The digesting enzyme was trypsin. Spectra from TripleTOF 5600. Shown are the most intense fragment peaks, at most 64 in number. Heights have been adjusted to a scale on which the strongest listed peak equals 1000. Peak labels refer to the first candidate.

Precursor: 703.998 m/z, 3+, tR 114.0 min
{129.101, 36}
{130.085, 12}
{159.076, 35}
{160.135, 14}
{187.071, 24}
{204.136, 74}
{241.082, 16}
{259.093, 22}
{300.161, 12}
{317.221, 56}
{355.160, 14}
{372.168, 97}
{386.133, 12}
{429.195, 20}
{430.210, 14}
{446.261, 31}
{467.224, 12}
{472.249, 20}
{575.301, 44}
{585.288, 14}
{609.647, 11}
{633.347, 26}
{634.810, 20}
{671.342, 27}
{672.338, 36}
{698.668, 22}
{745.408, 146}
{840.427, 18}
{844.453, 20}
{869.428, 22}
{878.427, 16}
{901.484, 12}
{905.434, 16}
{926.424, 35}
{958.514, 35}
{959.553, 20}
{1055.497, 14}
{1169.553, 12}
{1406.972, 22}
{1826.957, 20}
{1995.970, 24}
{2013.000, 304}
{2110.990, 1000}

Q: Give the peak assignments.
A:
mz,ion
204.14,y2+ +GK
317.22,y3+ +I
446.26,y4+ +E
575.30,y5+ +E
745.41,y7+ +GL
901.48,y9+ +GV
958.51,y10+ +G
187.07,b2+ +DA
355.16,b6++
129.10,y1-H2O+
130.09,y1-NH3+
869.43,b8-H3PO4+
926.42,b9-H3PO4+
159.08,a2+
671.34,p-H3PO4+++
1055.50,p++
429.20,int. GLEE

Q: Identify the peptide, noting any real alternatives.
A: DAAS(+79.97)KREEGQGGVGLEEIGK (99%)

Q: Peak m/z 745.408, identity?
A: That's y7+ at m/z 745.408, in other words the last 7 residues (GLEEIGK), charge 1+.